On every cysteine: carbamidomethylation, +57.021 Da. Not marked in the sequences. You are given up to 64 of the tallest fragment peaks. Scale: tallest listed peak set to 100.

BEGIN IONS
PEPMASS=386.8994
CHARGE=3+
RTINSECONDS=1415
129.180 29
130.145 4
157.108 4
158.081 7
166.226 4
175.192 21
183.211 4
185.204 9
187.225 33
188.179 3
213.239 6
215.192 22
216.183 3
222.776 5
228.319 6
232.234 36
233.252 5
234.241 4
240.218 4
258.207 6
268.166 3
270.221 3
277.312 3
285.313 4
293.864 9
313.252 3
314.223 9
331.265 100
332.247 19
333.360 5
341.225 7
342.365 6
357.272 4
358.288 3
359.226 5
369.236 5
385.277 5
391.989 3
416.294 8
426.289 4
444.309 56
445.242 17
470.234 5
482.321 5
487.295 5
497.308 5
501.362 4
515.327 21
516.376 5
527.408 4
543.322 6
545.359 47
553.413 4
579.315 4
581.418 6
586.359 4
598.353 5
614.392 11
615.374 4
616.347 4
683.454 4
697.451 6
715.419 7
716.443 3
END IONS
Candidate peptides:
- VKETGVTLVGR	tentative
Ion assignments: 157.108 y1-H2O, 268.166 y8 3+

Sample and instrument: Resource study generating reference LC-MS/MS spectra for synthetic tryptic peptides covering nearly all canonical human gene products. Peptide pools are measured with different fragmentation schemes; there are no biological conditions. Experimental condition: run type: standard. For these spectra the fragmentation method was HCD. The peptides are synthetic standards.